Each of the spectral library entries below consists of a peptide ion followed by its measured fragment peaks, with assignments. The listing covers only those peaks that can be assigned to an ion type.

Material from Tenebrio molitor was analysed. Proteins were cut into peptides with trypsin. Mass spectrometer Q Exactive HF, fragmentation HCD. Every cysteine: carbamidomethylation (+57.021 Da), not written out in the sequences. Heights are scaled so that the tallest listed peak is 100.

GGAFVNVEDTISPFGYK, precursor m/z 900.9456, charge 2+
120.081 100 Imm-F
129.102 62 y1-H2O+
130.086 19 y1-NH3+
136.076 52 Imm-Y
147.113 24 y1+
186.088 24 b3+
305.160 51 a4+
333.154 37 b4+
367.196 23 y3+
404.230 26 a5+
432.221 16 b5+
529.240 30 b6-NH3+
611.318 93 y5+
628.316 19 y11++
698.349 71 y6+
811.440 15 y7+
912.484 25 y8+
1027.512 29 y9+
1138.544 14 y10-H2O+
1156.551 69 y10+
1255.616 30 y11+
1369.662 47 y12+
1468.729 14 y13+
Estimated probability: 0.99

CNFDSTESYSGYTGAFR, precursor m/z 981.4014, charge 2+
120.081 79 Imm-F
136.076 19 Imm-Y
175.119 52 y1+
230.113 24 int TGA
322.185 23 y2+
405.122 54 b3-NH3+
450.246 32 y4+
502.232 33 y9-H2O++
520.149 81 b4-NH3+
551.295 44 y5+
607.180 35 b5-NH3+
771.379 52 y7+
858.410 94 y8+
1021.476 54 y9+
1108.505 100 y10+
1237.554 44 y11+
1338.599 27 y12+
Estimated probability: 0.99

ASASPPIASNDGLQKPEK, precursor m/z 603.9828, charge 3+
129.102 100 y1-H2O+
130.086 20 y1-NH3+
131.082 18 a2+
141.066 8 b2-H2O+
147.113 33 y1+
159.077 29 b2+
212.103 22 b3-H2O+
230.114 9 b3+
317.143 7 b4+
373.211 30 y3+
698.875 27 y13++
747.403 60 y14++
799.456 8 y7+
1115.565 7 y10+
1186.604 11 y11+
1396.751 10 y13+
Estimated probability: 0.99

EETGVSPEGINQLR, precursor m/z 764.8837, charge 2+
129.102 12 int GV-CO
157.097 4 int GV
159.076 6 int TG
175.119 11 y1+
187.108 6 int VS
226.119 4 int GVS-H2O
227.102 4 int PE
231.098 10 a2+
241.082 9 b2-H2O+
244.128 5 int GVS
258.144 8 int TGV
259.092 13 b2+
288.203 4 y2+
314.135 4 int SPE
341.183 4 int GVSP
342.129 10 b3-H2O+
345.178 6 int TGVS
399.151 22 b4-H2O+
417.162 7 b4+
463.757 15 y8++
488.236 7 a5+
498.217 5 b5-H2O+
507.273 7 y9++
516.231 4 b5+
530.306 13 y4+
585.249 7 b6-H2O+
700.410 26 y6+
829.456 8 y7+
909.482 5 y8-NH3+
926.506 98 y8+
996.514 4 y9-NH3+
1013.538 100 y9+
1112.607 9 y10+
1169.626 16 y11+
1270.677 9 y12+
Estimated probability: 0.99

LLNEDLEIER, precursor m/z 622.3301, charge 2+
175.119 25 y1+
199.181 82 a2+
200.139 4 int LN-CO
216.098 7 int NE-CO
226.083 5 int NE-H2O
227.175 22 b2+
228.134 9 int LN
243.134 3 int LE
244.093 10 int NE
287.136 3 y2-NH3+
304.161 8 y2+
341.220 5 b3+
359.119 6 int NED
417.246 18 y3+
472.202 4 int LNED
528.278 3 y4-H2O+
546.289 17 y4+
659.373 36 y5+
774.399 38 y6+
885.430 5 y7-H2O+
903.442 28 y7+
999.483 3 y8-H2O+
1000.457 18 y8-NH3+
1017.486 100 y8+
1113.542 6 y9-NH3+
1130.570 14 y9+
Estimated probability: 0.99